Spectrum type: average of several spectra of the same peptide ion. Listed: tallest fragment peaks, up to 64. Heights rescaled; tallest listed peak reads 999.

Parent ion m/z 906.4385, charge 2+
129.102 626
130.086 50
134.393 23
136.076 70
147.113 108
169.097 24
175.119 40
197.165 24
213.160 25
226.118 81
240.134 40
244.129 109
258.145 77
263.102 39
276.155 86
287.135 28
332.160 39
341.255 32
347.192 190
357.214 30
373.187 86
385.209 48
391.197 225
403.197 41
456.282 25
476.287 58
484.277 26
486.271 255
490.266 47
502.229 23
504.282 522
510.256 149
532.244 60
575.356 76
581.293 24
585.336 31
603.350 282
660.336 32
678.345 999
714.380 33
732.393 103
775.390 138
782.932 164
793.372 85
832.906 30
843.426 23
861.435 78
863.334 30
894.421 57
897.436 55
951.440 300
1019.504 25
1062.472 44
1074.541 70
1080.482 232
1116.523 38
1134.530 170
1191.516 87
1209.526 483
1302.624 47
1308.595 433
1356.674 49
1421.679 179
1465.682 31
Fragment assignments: 129.102 -> y1-H2O, 130.086 -> y1-NH3, 136.076 -> Imm-Y, 147.113 -> y1, 169.097 -> internal PA, 213.160 -> internal LV, 244.129 -> internal DK, 258.145 -> y2-H2O, 263.102 -> b2, 276.155 -> y2, 332.160 -> internal PAY, 341.255 -> internal KLV, 347.192 -> y3, 357.214 -> internal DKL, 373.187 -> b3-H2O, 391.197 -> b3, 403.197 -> internal PAYA, 456.282 -> internal DKLV, 476.287 -> a4, 486.271 -> b4-H2O, 504.282 -> b4, 510.256 -> y4, 532.244 -> internal PAYAE, 575.356 -> a5, 581.293 -> y5, 585.336 -> b5-H2O, 603.350 -> b5, 660.336 -> y6-H2O, 678.345 -> y6, 714.380 -> b6-H2O, 732.393 -> b6, 775.390 -> y14²⁺, 793.372 -> y7, 832.906 -> y15²⁺, 843.426 -> b7-H2O, 861.435 -> b7, 894.421 -> y8, 897.436 -> parent-H2O²⁺, 951.440 -> y9, 1019.504 -> b9, 1062.472 -> y10-H2O, 1080.482 -> y10, 1116.523 -> b10-H2O, 1134.530 -> b10, 1191.516 -> y11-H2O, 1209.526 -> y11, 1302.624 -> b12, 1308.595 -> y12, 1421.679 -> y13, 1465.682 -> b13
Candidate: FDKLVEEGTDPAYAEK (99%)
PTMs: none
Molecular formula: C81H122N18O29
Calculated mass: 1810.8625 Da
Backbone bonds with an ion: 15 of 15
Protein: Ketol-acid reductoisomerase (NADP(+)) (ilvC, P05793)
Residues: 237-252

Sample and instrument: The sample was sourced from Escherichia coli. Peptide fragmentation: HCD.